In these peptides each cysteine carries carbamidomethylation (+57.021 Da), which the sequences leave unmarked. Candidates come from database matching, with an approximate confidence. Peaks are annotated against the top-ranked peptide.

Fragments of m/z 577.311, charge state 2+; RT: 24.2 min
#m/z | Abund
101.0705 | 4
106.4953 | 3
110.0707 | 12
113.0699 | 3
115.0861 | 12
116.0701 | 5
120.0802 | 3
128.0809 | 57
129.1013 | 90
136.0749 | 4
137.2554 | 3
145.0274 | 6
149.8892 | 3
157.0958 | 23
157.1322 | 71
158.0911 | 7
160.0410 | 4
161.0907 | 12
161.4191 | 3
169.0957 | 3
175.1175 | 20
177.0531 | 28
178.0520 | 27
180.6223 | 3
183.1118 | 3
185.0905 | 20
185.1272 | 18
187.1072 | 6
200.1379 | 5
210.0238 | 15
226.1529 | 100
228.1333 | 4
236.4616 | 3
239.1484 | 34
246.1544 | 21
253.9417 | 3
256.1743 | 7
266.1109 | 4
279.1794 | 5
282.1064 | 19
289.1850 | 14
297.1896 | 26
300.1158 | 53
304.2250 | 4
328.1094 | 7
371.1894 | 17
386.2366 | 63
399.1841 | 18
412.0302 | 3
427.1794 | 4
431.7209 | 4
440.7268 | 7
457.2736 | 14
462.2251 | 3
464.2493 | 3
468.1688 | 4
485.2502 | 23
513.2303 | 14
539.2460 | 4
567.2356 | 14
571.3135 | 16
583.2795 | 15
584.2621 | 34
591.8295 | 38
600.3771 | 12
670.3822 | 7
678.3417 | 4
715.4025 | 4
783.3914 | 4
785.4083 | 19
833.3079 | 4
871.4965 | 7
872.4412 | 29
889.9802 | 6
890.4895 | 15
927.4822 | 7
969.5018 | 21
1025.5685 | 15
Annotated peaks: a2 157.1322; y4 386.2366; int PSD 300.1158; int PSDVNA 584.2621; y9 872.4412; int APK 297.1896; y10^2 485.2502; y10 969.5018; int PSD-18 282.1064; y8 785.4083; b2 185.1272; int PSDV 399.1841; y6 571.3135; y5 457.2736; y3 289.1850; int PSDVN 513.2303; y2 161.0907; y7 670.3822
Candidate peptides: {"ALPSDVNAPKAA": "near certain, 99%"}
Formula: C50H84N14O17; Theoretical neutral mass: 1152.6139 Da; Bond coverage: 9 of 11; Protein match: Large ribosomal subunit protein bL20 (rplT, O88058); Location: 116-127; Protein's organism: Streptomyces coelicolor; Order taken from the database: A1-L2

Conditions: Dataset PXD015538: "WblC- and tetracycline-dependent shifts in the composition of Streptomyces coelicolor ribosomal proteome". Source species: Streptomyces coelicolor A3(2). Sample details: strain: A3(2); material: 70S ribosome fraction; genotype: wblC deletion mutant; treatment: tetracycline; dose: 0.25 µg/ml; time: 2 h. Proteins were proteolysed with trypsin. Which instrument and fragmentation? Q Exactive and HCD.